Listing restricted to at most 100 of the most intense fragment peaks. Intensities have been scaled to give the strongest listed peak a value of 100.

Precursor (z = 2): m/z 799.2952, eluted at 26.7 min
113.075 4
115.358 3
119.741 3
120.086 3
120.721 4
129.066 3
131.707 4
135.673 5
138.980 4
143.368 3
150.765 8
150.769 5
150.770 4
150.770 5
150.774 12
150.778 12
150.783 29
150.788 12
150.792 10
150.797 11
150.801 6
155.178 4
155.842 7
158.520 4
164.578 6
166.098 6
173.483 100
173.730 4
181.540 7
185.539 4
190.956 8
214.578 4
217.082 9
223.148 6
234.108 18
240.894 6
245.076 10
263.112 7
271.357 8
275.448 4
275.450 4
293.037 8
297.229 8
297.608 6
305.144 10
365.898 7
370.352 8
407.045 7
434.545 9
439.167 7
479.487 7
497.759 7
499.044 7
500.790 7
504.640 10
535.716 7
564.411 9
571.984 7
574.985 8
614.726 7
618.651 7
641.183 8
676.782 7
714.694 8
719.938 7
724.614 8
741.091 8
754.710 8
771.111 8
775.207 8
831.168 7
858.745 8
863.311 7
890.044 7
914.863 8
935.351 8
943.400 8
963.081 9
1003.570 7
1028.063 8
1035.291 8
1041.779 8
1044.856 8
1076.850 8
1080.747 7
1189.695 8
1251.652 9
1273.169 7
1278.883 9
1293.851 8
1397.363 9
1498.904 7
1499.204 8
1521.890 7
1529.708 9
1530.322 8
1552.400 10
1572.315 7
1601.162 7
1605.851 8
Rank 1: IDDEDQM[Oxidation]GEDEAQS
Estimated confidence: 0.60
Explained peaks:
234.108  y2
305.144  y3
863.311  b7
217.082  y2-NH3

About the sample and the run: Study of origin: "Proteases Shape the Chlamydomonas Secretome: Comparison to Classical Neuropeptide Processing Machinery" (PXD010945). The sample was obtained from Chlamydomonas reinhardtii. Experimental condition: material: soluble secretome of mating gametes; extract: SDS-PAGE gel slice, tryptic digest. Proteins were subjected to digestion with trypsin. Acquisition: HCD on Orbitrap Fusion.